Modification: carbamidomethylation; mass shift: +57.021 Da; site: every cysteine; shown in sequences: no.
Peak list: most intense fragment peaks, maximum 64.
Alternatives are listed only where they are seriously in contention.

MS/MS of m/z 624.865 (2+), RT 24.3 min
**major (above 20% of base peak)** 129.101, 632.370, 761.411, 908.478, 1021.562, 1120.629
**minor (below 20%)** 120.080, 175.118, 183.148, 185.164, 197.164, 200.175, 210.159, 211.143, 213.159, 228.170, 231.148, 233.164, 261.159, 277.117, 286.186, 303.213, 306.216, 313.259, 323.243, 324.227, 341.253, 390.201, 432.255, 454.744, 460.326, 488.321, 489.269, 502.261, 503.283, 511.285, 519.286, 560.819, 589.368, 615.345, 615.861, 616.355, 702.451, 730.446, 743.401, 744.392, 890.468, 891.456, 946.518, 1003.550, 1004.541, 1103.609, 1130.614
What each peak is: 1021.56 (y8+); 908.48 (y7+); 761.41 (y6+); 1120.63 (y9+); 632.37 (y5+); 303.21 (y2+); 175.12 (y1+); 519.29 (y4+); 341.25 (b3+); 228.17 (b2+); 511.29 (y8++); 323.24 (b3-H2O+); 210.16 (b2-H2O+); 313.26 (a3+); 390.20 (int IFE); 454.74 (y7++); 211.14 (b2-NH3+); 1004.54 (y8-NH3+); 233.16 (int IF-CO); 616.36 (parent-NH3++); 200.18 (a2+); 261.16 (int IF); 891.46 (y7-NH3+); 185.16 (int VI-CO); 560.82 (y9++); 488.32 (b4+); 743.40 (y6-H2O+); 432.26 (y3+); 277.12 (int FE); 460.33 (a4+); 324.23 (b3-NH3+); 213.16 (int VI); 946.52 (b8+); 1003.55 (y8-H2O+); 744.39 (y6-NH3+); 890.47 (y7-H2O+); 286.19 (y2-NH3+); 120.08 (F immonium); 1103.61 (y9-NH3+); 502.26 (y4-NH3+); 730.45 (b6+); 615.86 (parent-H2O++); 615.35 (y5-NH3+); 489.27 (int VIFE); 702.45 (a6+); 503.28 (int IFEI)
Assignment: KVIFEISEKR, probability 0.99
Modifications: none; Chemical formula: C57H97N15O16; Backbone bonds with an ion: 9 of 9; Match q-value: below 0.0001; Stretches of unproven order: none

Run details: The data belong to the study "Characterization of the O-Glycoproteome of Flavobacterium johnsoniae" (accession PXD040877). The sample derives from Flavobacterium johnsoniae UW101. Sample details: strain: UW101; material: soluble fraction; extract: SDS-PAGE gel bands, trypsin digest. Peptides were produced with trypsin as the protease. Note that the instrument was Orbitrap Fusion Lumos.